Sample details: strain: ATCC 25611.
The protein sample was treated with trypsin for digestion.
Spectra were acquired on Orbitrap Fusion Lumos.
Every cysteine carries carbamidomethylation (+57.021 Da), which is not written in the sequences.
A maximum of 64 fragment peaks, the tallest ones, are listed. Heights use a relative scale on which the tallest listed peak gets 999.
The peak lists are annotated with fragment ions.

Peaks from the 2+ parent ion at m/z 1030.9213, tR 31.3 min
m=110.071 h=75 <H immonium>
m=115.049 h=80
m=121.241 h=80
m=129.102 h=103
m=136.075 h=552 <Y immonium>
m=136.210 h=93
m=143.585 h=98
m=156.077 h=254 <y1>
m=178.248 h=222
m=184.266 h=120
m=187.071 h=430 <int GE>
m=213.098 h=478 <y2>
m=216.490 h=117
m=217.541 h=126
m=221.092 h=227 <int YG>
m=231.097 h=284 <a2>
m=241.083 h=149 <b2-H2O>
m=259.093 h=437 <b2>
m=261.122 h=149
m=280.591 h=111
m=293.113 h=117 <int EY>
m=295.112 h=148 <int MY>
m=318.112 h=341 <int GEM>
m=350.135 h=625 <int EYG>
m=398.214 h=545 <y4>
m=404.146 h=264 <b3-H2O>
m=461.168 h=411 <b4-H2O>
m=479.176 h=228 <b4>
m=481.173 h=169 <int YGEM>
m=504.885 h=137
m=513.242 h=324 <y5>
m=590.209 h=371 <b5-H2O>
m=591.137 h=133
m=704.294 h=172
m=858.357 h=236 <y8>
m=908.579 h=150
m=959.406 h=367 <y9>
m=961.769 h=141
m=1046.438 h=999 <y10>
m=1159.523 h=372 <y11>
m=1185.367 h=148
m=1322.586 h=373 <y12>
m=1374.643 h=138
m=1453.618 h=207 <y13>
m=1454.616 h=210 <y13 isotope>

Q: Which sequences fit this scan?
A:
  EEYGEMYLSTSEEDGKGH - very high

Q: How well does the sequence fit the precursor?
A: The error is -1.8 ppm relative to the theoretical m/z of 1030.9231.

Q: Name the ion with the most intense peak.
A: At m/z 1046.438: y10, corresponding to the last 10 residues (STSEEDGKGH), charge 1+.

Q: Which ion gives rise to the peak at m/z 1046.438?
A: The ion y10 gives the peak at m/z 1046.438; it corresponds to the last 10 residues (STSEEDGKGH), charge 1+.

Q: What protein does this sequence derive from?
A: Lipocalin-like domain-containing protein (CUC04_01000, A0A2G9IED6), residues 113 to 130; number of other genes with the same peptide: 8.